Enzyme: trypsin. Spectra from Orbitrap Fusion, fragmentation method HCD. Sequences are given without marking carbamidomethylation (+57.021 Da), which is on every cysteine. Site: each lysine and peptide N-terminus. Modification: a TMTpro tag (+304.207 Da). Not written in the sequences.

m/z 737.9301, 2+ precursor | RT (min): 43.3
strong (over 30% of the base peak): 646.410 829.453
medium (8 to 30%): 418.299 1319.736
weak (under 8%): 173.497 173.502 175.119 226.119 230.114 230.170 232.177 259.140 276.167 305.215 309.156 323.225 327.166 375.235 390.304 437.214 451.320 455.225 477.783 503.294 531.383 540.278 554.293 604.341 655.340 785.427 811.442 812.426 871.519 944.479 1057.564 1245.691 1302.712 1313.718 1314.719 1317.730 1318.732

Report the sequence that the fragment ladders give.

Since the precursor at m/z 737.9301 has charge 2+, its neutral mass is 1473.846 Da.

y ions: C-terminus first, starting mass water plus a proton (19.018):
y1 175.119: +156.101 = R
y2 276.167: +101.048 = T
y3 375.235: +99.068 = V
y4 503.294: +128.059 = Q
y5 604.341: +101.047 = T
y7 829.453: +225.112 = tentatively P + Q, order unknown
y8 944.479: +115.026 = D
y9 1057.564: +113.085 = L/I
Subtracting the last y ion from MH+: 417.29 = L/I with the terminal +304.21

For the b series, read from the N-terminus and start from a proton (1.007):
b1 418.299: +417.292 = L/I with the terminal +304.21
b2 531.383: +113.084 = L/I
b3 646.410: +115.027 = D
b5 871.519: +225.109 = tentatively P + Q, order unknown

These singly charged ions give only part of the sequence: LLD<gap 225.109>TQVTR. L is written for L/I.

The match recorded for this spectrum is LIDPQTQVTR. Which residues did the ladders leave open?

The gap of 225.109 is PQ, calculated 225.111.
The peptide's calculated mass is 1473.848 Da.

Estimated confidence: 99%
Peak labels:
- 829.453: y7
- 646.410: b3
- 418.299: b1
- 175.119: y1
- 305.215: cleaved tag
- 812.426: y7-NH3
- 390.304: a1
- 531.383: b2
- 226.119: PQ internal
- 455.225: PQTQ internal
- 554.293: PQTQV internal
- 1057.564: y9
- 327.166: PQT internal
- 811.442: y7-H2O
- 259.140: y2-NH3
- 944.479: y8
- 230.114: QT internal
- 871.519: b5
- 309.156: PQT-H2O internal
- 276.167: y2
- 503.294: y4
- 604.341: y5
- 375.235: y3
- 655.340: PQTQVT internal